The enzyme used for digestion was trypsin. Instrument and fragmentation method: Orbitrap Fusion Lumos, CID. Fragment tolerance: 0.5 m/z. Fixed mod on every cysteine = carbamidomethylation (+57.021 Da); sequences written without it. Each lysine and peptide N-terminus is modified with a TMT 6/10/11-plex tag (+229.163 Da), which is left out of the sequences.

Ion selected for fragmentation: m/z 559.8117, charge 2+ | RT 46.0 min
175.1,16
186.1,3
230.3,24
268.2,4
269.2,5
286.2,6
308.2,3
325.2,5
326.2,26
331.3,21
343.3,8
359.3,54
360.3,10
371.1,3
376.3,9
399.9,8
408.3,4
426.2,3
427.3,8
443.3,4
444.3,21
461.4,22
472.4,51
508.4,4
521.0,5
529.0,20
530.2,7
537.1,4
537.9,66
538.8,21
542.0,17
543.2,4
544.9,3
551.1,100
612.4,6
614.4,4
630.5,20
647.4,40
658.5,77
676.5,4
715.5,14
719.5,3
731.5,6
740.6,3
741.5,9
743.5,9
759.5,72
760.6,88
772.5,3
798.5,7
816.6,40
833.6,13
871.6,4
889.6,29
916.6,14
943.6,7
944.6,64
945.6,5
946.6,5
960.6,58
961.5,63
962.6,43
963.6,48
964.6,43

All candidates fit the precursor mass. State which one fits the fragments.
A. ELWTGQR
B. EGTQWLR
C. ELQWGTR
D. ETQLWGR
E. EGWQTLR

Selected: A, ELWTGQR.

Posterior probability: 0.99
Interpreted peaks: 175.1 y1, 360.3 y3, 461.4 y4, 647.4 y5, 760.6 y6, 359.3 b1, 472.4 b2, 658.5 b3, 759.5 b4, 816.6 b5, 944.6 b6, 286.2 y2-NH3, 343.3 y3-NH3, 443.3 y4-H2O, 743.5 y6-NH3, 741.5 b4-H2O, 798.5 b5-H2O, 331.3 a1, 630.5 a3, 731.5 a4, 444.3 a2 or y4-NH3, 551.1 precursor-H2O^2, 945.6 b6 M+1